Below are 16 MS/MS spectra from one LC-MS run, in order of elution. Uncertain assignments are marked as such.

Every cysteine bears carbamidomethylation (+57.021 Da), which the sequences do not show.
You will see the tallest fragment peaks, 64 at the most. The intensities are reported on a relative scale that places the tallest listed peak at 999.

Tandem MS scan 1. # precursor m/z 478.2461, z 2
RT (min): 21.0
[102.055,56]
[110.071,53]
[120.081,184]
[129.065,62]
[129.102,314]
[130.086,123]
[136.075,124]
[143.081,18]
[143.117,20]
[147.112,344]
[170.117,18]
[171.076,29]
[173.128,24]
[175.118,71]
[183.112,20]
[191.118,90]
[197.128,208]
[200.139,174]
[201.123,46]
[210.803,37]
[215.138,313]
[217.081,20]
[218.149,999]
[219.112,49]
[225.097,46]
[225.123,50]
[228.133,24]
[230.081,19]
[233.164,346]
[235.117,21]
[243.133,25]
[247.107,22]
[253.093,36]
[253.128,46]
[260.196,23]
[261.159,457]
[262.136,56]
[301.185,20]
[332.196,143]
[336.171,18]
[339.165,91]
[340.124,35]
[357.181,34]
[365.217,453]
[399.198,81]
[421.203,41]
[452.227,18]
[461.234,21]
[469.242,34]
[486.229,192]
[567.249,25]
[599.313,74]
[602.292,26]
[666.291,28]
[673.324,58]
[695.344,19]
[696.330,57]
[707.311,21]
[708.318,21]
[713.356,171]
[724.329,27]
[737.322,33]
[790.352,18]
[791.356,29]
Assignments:
y1	147.112
y1-H2O	129.102
a2	215.138
y4	486.229
y6	713.356
y1-NH3	130.086
b3-H2O	339.165
y3	399.198
y5	599.313
y6-NH3	696.330
y2	262.136
a1	102.055
Imm-H	110.071
b2-H2O	225.123
internal-SHN(deam)	340.124
precursor-H2O(2+)	469.242
b2	243.133
y6-H2O	695.344
internal-NLSH	452.227
Peptide matches:
#1 EINLSHN(deam)K | 99%
Formula: C40H66N12O15 | From protein: Osteomodulin (OMD, Q99983)

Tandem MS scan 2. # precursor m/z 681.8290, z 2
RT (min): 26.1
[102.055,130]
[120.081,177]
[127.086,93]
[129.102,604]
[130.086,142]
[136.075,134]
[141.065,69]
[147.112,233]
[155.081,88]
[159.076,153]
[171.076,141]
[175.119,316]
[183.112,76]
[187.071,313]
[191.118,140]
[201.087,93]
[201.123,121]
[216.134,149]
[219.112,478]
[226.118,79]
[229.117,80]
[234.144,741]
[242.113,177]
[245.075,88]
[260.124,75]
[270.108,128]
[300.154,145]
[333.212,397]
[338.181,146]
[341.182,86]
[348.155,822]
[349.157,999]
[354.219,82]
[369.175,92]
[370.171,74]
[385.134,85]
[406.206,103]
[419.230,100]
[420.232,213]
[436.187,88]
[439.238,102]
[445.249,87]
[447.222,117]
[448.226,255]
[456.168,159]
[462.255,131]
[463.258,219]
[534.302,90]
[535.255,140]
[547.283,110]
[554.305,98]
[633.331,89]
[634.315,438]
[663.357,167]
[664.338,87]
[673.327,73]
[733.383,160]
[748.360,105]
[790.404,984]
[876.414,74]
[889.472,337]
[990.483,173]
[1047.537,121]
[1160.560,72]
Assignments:
y8	790.404
y6	634.315
y9	889.472
y1	175.119
b2	187.071
y7	733.383
b5-H2O	456.168
a2	159.076
Imm-E	102.055
y11	1047.537
y5	547.283
Peptide matches:
#1 AN(deam)EGTVGVSAATER | 99%
Formula: C54H91N17O24 | From protein: Alkaline phosphatase, tissue-nonspecific isozyme (ALPL, P05186)

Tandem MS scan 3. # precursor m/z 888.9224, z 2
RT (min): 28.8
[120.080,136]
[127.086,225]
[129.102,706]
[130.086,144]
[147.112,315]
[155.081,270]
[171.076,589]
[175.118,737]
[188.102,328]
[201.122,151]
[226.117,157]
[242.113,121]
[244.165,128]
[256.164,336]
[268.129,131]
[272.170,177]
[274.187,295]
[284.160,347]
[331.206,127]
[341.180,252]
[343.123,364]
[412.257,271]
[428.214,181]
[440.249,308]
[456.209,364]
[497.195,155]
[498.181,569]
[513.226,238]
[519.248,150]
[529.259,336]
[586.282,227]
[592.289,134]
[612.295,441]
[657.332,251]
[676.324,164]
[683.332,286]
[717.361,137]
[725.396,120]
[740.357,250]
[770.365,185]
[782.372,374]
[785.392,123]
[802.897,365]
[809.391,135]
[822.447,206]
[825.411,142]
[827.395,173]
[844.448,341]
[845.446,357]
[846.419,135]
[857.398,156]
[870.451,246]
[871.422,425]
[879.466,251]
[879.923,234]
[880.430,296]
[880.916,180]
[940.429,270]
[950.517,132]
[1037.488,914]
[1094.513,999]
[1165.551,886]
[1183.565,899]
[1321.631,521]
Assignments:
y12	1094.513
y11	1037.488
y13	1165.551
y1-H2O	129.102
y15	1321.631
b7	612.295
y18(2+)	802.897
b5	456.209
b4	343.123
internal-P(ox)GI	284.160
y5	529.259
y1	147.112
internal-P(ox)GIGV	440.249
precursor-H2O(2+) isotope	880.430
b8	683.332
y10	940.429
internal-P(ox)GIG	341.180
b9	740.357
b6	513.226
precursor-H2O(2+)	879.923
y6	586.282
y8	770.365
a5	428.214
y9	827.395
internal-AGP	226.117
y11(2+)	519.248
y1-NH3	130.086
internal-GPP(ox)	268.129
internal-GPS	242.113
Peptide matches:
#1 GDP(ox)GIGVAGPP(ox)GPSGPP(ox)GDK | 70%
#2 another sequence or form | 30%

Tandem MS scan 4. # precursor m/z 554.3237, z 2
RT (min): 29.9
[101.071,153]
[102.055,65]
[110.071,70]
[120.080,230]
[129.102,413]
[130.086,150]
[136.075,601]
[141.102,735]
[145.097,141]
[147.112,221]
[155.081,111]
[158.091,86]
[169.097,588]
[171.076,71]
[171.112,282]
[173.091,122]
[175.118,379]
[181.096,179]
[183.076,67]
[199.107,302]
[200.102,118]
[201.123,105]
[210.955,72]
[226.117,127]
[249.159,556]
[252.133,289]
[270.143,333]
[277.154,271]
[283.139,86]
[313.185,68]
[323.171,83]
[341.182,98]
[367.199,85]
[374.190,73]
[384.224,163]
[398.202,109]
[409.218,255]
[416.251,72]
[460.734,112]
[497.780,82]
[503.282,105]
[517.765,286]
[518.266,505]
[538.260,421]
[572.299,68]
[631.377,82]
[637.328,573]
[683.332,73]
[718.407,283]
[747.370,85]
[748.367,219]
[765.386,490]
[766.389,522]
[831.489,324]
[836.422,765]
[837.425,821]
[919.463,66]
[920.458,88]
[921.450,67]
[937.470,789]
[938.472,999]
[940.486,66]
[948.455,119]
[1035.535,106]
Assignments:
Imm-Y	136.075
a2	249.159
y1-H2O	129.102
y7	831.489
y6	718.407
b2	277.154
y1	147.112
Imm-Q	101.071
y1-NH3	130.086
y4	503.282
y8(2+)	497.780
y5	631.377
y7(2+)	416.251
Peptide matches:
#1 LYLSKN(deam)QLK | 70%
#2 LYLSKNQ(deam)LK | 20%
The peaks do not settle the modification site.
From protein: Decorin (DCN, P07585)

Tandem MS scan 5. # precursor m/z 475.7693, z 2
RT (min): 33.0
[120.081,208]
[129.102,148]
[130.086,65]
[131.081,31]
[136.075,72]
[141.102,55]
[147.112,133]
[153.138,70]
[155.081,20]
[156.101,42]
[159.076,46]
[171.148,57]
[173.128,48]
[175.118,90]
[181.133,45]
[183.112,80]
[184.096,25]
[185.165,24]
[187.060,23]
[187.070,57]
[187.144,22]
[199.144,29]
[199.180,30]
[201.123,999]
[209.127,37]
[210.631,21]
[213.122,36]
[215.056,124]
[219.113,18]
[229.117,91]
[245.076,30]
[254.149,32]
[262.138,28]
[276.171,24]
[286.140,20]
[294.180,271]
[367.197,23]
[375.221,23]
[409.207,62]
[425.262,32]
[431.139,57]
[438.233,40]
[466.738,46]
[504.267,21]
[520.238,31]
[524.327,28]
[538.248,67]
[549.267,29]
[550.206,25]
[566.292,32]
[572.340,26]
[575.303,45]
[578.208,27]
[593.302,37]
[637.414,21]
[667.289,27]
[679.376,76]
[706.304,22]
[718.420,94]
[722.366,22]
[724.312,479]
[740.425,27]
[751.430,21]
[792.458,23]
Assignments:
y1-H2O	129.102
y1	147.112
y6	679.376
Imm-Y	136.075
y1-NH3	130.086
b2	159.076
y4	438.233
y5	566.292
b3-H2O	254.149
a2	131.081
y5-NH3	549.267
y7	792.458
y3	367.197
Peptide matches:
#1 ASLLQAGYK | 90%
Formula: C43H71N11O13 | From protein: Prothrombin (F2, P00734)

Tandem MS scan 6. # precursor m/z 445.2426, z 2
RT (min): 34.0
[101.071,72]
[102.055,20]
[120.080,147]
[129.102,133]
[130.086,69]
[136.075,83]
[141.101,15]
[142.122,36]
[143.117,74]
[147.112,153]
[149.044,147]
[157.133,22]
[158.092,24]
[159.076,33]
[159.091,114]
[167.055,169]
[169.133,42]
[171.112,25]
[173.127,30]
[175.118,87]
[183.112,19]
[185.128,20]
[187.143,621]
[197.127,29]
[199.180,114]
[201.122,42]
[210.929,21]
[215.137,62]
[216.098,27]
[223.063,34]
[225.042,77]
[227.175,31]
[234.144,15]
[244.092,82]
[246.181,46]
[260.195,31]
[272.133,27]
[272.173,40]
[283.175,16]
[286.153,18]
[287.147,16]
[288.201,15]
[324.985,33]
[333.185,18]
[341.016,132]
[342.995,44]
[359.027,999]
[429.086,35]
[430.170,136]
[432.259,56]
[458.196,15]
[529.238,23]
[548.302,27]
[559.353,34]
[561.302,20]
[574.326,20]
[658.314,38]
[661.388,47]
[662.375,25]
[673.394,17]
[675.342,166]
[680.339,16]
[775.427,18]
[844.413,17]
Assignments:
a2	187.143
y5	675.342
y1	147.112
internal-NQ(deam)W	430.170
y1-H2O	129.102
Imm-W	159.091
y1-NH3	130.086
b2	215.137
y3	432.259
y2	246.181
y5-NH3	658.314
b2-H2O	197.127
internal-NQ(deam)WV	529.238
y4	561.302
Peptide matches:
#1 TINQ(deam)WVK | 95%
Formula: C41H64N10O12 | From protein: Leukocyte elastase inhibitor (SERPINB1, P30740)

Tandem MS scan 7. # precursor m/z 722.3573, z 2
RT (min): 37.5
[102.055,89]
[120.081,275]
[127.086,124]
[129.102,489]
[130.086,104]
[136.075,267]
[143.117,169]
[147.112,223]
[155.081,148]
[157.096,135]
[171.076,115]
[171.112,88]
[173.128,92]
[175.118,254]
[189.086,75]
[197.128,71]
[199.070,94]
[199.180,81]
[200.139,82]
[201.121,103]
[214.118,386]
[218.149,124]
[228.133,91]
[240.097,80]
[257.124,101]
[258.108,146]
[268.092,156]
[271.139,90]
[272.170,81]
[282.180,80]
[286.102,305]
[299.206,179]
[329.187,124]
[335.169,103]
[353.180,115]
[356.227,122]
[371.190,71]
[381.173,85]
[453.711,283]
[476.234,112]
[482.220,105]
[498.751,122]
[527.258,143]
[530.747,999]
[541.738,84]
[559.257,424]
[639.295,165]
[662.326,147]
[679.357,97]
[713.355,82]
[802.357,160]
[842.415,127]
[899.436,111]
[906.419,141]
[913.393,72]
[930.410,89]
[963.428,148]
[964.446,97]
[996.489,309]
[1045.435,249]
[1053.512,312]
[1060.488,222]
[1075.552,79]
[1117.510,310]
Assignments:
y10(2+)	530.747
a2	129.102
y11(2+)	559.257
b3	214.118
y11-CH4SO	1053.512
y11	1117.510
y10-CH4SO	996.489
y8(2+)	453.711
y1	175.118
y10	1060.488
internal-GL-CO	143.117
internal-GP	155.081
y9	963.428
y6	662.326
y11-CH4SO(2+)	527.258
y8	906.419
b2	157.096
y8-CH4SO	842.415
internal-GP-CO	127.086
y10-CH4SO(2+)	498.751
y9-CH4SO	899.436
y9(2+)	482.220
internal-GLG	228.133
internal-GL	171.112
precursor-H2O(2+)	713.355
y2	272.170
Peptide matches:
#1 GVGLGPGPM(ox)GLM(diox)GPR | 65%
#2 GVGLGPGP(ox)MGLM(diox)GPR | 20%
#3 another sequence or form | 15%
The peaks do not settle the modification site.
From protein: Collagen alpha-2(I) chain (COL1A2, P08123)

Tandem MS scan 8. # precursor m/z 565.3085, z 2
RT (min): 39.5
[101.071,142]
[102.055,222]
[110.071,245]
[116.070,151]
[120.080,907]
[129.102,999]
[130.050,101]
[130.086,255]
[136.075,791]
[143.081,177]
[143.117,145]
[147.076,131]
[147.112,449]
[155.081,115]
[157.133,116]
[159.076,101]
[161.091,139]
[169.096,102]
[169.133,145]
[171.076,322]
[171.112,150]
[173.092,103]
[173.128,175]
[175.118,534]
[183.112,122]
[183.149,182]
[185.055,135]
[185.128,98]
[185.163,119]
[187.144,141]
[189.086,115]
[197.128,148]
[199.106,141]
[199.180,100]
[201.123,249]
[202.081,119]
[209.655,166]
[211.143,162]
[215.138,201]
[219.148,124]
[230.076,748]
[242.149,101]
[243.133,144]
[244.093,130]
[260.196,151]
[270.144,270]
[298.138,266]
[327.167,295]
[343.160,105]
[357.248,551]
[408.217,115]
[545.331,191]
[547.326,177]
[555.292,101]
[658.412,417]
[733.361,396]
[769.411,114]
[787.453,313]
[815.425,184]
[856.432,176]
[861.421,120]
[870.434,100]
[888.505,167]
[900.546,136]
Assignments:
y1-H2O	129.102
b2	230.076
y3	357.248
y1	147.112
y6	658.412
y7	787.453
y1-NH3	130.086
Imm-E	102.055
y5	545.331
y2	260.196
y8	900.546
a2	202.081
b3	343.160
Peptide matches:
#1 NN(deam)LELSTPLK | 75%
#2 N(deam)NLELSTPLK | 20%
The peaks do not settle the modification site.
From protein: Vitamin K-dependent protein S (PROS1, P07225)

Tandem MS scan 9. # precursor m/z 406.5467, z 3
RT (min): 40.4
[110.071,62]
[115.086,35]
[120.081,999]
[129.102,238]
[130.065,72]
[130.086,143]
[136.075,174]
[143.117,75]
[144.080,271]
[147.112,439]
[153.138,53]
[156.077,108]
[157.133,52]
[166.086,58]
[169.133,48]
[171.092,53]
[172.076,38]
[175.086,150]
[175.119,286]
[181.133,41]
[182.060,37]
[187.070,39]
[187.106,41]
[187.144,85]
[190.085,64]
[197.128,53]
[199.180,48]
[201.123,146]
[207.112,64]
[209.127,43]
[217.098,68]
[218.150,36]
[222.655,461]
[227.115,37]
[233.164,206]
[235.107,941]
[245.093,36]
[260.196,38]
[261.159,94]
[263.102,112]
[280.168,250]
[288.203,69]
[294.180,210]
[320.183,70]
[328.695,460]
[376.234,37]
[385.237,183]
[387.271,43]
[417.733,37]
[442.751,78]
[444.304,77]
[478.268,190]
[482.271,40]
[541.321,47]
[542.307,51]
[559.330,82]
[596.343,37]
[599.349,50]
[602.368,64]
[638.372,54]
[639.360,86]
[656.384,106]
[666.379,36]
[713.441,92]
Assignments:
Imm-F	120.081
a2	235.107
y3(2+)	222.655
y5(2+)	328.695
y1	175.119
y4(2+)	280.168
y8(2+)	478.268
y6(2+)	385.237
b2	263.102
y5	656.384
y5-NH3	639.360
y4	559.330
y7(2+)	442.751
y3	444.304
y5-NH3(2+)	320.183
y4-NH3	542.307
y4-H2O	541.321
internal-PN(deam)LR	482.271
internal-AD	187.070
b2-H2O	245.093
Peptide matches:
#1 DFADIPN(deam)LRR | 99%
Formula: C53H84N16O17 | From protein: Mimecan (OGN, P20774)

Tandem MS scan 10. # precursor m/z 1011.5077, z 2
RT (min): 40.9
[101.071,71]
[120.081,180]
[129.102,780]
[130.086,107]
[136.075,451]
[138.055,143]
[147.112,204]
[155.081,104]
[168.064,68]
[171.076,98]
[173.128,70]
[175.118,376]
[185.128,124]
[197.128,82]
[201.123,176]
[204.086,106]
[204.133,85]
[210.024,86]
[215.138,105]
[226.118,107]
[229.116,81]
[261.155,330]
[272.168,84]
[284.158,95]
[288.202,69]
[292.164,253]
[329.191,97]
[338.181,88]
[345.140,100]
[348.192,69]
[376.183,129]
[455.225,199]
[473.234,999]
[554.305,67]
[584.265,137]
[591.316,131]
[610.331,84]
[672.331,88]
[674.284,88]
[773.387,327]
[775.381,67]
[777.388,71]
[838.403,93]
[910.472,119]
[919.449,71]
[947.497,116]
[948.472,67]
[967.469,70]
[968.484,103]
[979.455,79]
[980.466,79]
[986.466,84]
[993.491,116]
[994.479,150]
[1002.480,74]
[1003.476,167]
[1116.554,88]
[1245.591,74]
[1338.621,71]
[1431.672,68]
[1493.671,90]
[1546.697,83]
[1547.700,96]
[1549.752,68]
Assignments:
y5	473.234
y1-H2O	129.102
Imm-Y	136.075
y3	261.155
y8	773.387
internal-YK	292.164
y1	147.112
y5-H2O	455.225
y6-NH3	584.265
b5	591.316
y4	376.183
b2	185.128
internal-QP	226.118
y1-NH3	130.086
internal-IT	215.138
y14 isotope	1547.700
y11	1116.554
y7	672.331
y2	204.133
y14	1546.697
internal-IT-H2O	197.128
precursor-H2O(2+)	1002.480
y12	1245.591
Imm-Q	101.071
b6	777.388
b3	348.192
b13	1549.752
y13	1431.672
b13(2+)	775.381
Peptide matches:
#1 IAYKN(deam)WETEITAQPDGGK | 90%
Formula: C90H136N22O31 | From protein: Tetranectin (CLEC3B, P05452)

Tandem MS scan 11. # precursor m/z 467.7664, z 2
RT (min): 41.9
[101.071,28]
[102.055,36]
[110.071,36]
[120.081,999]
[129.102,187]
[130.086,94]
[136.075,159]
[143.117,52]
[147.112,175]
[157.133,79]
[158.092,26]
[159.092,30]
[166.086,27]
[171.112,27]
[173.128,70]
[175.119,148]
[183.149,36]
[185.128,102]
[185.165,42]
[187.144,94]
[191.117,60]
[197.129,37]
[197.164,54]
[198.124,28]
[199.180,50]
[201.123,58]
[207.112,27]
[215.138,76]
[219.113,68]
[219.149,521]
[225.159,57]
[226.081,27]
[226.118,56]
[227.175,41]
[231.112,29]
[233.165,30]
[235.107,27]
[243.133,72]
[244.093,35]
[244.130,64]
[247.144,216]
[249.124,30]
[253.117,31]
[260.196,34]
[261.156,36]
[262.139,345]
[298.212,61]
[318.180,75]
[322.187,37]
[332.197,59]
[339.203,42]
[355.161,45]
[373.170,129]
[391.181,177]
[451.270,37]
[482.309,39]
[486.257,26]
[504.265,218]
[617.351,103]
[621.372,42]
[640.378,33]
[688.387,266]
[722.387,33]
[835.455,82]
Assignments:
Imm-F	120.081
a2	219.149
y2	262.139
y6	688.387
y4	504.265
b2	247.144
y1-H2O	129.102
y3	391.181
y1	147.112
y3-H2O	373.170
y5	617.351
internal-AI	185.128
y1-NH3	130.086
y7	835.455
internal-AI-CO	157.133
internal-LE-CO	215.138
b3	318.180
internal-LE	243.133
internal-FA	219.113
y2-H2O	244.130
internal-AIL	298.212
internal-FA-CO	191.117
internal-FAI	332.197
internal-IL-CO	199.180
internal-IL	227.175
Imm-E	102.055
y4-H2O	486.257
Peptide matches:
#1 VFAILEN(deam)K | 99%
Formula: C44H71N9O13 | From protein: Tenascin (TNC, P24821)

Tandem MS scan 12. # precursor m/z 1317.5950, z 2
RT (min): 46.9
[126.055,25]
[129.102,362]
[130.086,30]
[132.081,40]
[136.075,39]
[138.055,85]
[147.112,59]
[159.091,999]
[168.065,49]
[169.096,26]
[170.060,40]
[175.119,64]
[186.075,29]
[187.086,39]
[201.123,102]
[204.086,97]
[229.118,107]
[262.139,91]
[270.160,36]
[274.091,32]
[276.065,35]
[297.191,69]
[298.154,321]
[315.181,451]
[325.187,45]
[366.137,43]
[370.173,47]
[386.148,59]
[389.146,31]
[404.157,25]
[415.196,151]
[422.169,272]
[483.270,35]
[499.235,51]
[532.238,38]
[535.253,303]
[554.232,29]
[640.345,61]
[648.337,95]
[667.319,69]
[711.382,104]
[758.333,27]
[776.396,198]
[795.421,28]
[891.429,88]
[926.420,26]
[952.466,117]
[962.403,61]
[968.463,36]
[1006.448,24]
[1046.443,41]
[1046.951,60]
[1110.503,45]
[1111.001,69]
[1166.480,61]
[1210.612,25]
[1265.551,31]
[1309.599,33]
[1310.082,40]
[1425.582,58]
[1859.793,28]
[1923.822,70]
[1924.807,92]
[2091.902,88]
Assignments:
Imm-W	159.091
internal-WK	315.181
y1-H2O	129.102
y4	535.253
y3	422.169
y7	776.396
b3	415.196
b2	229.118
b6	711.382
a2	201.123
y5	648.337
y2	262.139
y8	891.429
y18	2091.902
internal-PAPCQI	667.319
internal-KPA	297.191
y19(2+) isotope	1111.001
y10	1166.480
b5	640.345
y16(2+)	962.403
y18(2+) isotope	1046.951
y1	147.112
internal-PCQ	386.148
y12	1425.582
internal-PCQI	499.235
y19(2+)	1110.503
y18(2+)	1046.443
b8	968.463
internal-WKPA	483.270
internal-CD	276.065
y11	1265.551
internal-LCD	389.146
y1-NH3	130.086
internal-PCQICV	758.333
internal-PA	169.096
y3-H2O	404.157
y9	1006.448
Peptide matches:
#1 DIWKPAPCQICVCDN(deam)GAILCDK | 99%
Formula: C111H176N30O36S4 | From protein: Collagen alpha-2(V) chain (COL5A2, P05997)

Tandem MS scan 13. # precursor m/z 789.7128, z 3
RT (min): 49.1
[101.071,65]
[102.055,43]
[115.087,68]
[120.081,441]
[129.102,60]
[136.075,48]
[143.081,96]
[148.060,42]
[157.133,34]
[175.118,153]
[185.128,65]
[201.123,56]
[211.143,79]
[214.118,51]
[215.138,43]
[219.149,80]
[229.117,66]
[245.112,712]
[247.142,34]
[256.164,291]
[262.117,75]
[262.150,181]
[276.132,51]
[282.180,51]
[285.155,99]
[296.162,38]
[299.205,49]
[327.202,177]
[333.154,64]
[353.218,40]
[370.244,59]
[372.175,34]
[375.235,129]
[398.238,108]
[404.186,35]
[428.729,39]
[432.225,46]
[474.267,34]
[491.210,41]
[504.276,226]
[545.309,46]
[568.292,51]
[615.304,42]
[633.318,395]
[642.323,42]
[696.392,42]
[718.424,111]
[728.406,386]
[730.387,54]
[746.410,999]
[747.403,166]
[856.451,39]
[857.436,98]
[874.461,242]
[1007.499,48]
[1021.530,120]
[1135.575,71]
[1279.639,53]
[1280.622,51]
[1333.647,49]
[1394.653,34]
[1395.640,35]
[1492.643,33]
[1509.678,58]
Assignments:
y6	746.410
Imm-F	120.081
y5	633.318
b3	256.164
y7	874.461
y4	504.276
y2	262.150
b4	327.202
y1	175.118
y3	375.235
y8	1021.530
b5	398.238
y7-NH3	857.436
b2	143.081
internal-FN	262.117
y9	1135.575
a2	115.087
internal-AL	185.128
Imm-Q	101.071
internal-AFN	333.154
a5	370.244
y13	1509.678
internal-IS	201.123
b8	730.387
y11	1279.639
internal-FQ	276.132
y9(2+)	568.292
a4	299.205
b6	545.309
Imm-E	102.055
b7-NH3	642.323
y5-H2O	615.304
y7-H2O(2+)	428.729
y7-H2O	856.451
internal-LEE	372.175
y12	1394.653
internal-AL-CO	157.133
y13-NH3	1492.643
Peptide matches:
#1 AALAAFNAQN(deam)N(deam)GSNFQLEEISR | 90%
Formula: C101H155N29O37 | From protein: Alpha-2-HS-glycoprotein (AHSG, P02765)

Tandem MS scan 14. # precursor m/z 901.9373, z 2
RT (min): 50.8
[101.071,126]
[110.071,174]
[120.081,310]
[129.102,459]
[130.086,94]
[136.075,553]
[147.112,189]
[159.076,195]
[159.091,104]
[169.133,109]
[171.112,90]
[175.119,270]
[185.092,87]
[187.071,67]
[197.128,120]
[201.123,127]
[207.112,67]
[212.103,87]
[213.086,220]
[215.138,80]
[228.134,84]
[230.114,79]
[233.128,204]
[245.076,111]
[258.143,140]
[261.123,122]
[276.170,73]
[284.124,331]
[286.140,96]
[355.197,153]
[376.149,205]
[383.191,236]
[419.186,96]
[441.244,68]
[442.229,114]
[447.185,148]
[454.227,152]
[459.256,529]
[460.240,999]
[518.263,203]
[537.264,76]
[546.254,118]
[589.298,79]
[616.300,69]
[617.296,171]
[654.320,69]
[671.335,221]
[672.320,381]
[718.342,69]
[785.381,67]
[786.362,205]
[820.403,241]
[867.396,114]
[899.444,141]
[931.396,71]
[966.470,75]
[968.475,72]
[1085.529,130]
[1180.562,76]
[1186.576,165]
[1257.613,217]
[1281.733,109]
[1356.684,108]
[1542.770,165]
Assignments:
y4	460.240
Imm-Y	136.075
y1-H2O	129.102
y6	672.320
internal-PDA	284.124
y15(2+)	820.403
internal-PDAV	383.191
internal-PD	213.086
y11	1257.613
b3	376.149
y7	786.362
a2	233.128
a5	518.263
internal-DA-CO	159.076
y1	147.112
b6	617.296
y10	1186.576
internal-PDAVA	454.227
b4	447.185
y8	899.444
y2-H2O	258.143
y9	1085.529
b2	261.123
b5	546.254
y4-H2O	442.229
y12	1356.684
Imm-W	159.091
internal-DAV	286.140
y1-NH3	130.086
internal-AV	171.112
internal-PS	185.092
internal-NP	212.103
internal-LN	228.134
a6	589.298
y6-H2O	654.320
b7	718.342
internal-DA	187.071
Peptide matches:
#1 YPDAVATWLNPDPSQ(deam)K | 50%
#2 YPDAVATWLN(deam)PDPSQK | 35%
#3 another sequence or form | 15%
The peaks do not settle the modification site.
From protein: Osteopontin (SPP1, P10451)

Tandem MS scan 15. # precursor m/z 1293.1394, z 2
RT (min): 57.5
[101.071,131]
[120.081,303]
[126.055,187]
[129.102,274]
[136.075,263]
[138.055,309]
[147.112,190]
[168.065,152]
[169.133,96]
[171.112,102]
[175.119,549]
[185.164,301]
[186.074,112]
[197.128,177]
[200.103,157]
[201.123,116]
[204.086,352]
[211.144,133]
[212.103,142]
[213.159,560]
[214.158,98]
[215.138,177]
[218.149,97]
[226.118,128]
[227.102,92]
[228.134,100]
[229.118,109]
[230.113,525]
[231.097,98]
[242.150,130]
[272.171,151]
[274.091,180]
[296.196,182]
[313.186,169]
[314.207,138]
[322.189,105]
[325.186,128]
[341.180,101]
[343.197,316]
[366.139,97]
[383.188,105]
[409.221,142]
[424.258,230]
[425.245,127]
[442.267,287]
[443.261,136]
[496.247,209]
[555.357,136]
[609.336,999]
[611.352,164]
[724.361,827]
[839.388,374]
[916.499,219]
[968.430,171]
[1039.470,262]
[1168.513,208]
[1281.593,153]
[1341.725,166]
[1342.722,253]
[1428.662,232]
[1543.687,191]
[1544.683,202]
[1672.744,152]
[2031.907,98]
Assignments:
y5	609.336
y6	724.361
b2	213.159
y1	175.119
internal-TQ	230.113
y7	839.388
internal-LTQ	343.197
Imm-F	120.081
a2	185.164
b4	442.267
y9	1039.470
y12	1428.662
b4-H2O	424.258
y4	496.247
y10	1168.513
y13 isotope	1544.683
y13	1543.687
b3-H2O	296.196
internal-LT-H2O	197.128
internal-LT	215.138
y8	968.430
y11	1281.593
y14	1672.744
y3	409.221
internal-TQ-H2O	212.103
b3	314.207
Imm-Q	101.071
internal-QI	242.150
internal-LTQ-H2O	325.186
internal-SI	201.123
internal-DL	229.118
y2	322.189
internal-IG	171.112
Peptide matches:
#1 VLTQIGTSIQ(deam)DFIEAEDDLSSFR | 80%
#2 VLTQIGTSIQDFIEAEDDLSSFR picked at isotope +1 | 20%
A deamidated peptide is hard to tell from a heavier isotope of the unmodified one.
From protein: Periostin (POSTN, Q15063)

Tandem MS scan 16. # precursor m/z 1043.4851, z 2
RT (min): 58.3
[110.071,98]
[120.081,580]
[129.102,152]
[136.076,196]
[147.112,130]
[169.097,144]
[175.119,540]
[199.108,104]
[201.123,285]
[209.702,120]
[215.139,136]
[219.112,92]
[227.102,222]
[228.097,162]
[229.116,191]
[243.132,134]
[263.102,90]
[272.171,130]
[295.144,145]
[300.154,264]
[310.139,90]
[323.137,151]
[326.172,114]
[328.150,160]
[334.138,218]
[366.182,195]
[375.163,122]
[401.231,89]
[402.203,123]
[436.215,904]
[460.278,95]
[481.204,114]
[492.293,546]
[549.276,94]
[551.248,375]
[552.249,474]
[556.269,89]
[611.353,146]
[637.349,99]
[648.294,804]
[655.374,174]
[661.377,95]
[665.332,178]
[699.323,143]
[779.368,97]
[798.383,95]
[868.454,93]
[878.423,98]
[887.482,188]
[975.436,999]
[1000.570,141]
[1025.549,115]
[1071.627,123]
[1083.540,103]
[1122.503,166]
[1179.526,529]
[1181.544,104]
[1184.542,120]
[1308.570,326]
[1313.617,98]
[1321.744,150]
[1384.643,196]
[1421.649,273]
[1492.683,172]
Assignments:
y9	975.436
y4	436.215
y6	648.294
Imm-F	120.081
y1	175.119
y11	1179.526
y12	1308.570
a2	201.123
y13	1421.649
b3	300.154
internal-EP	227.102
internal-DAF	334.138
internal-AFF	366.182
b2	229.116
b6	665.332
y14	1492.683
y10	1122.503
internal-PTE	328.150
internal-FF	295.144
internal-LE-CO	215.139
internal-LE	243.132
internal-DAFF	481.204
internal-PT	199.108
internal-AF	219.112
internal-PTE-H2O	310.139
Peptide matches:
#1 LDAFFALEGFPTEPN(deam)SSSR | 90%
Formula: C94H136N22O32 | From protein: Extracellular superoxide dismutase [Cu-Zn] (SOD3, P08294)

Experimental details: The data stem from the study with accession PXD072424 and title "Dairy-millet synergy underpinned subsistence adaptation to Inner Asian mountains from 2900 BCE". The sample is from Homo sapiens. Recorded for this sample: material: dental calculus; extract: EDTA demineralization, FASP tryptic digest. Protease for the digest: trypsin. Note that the instrument was Q Exactive HF.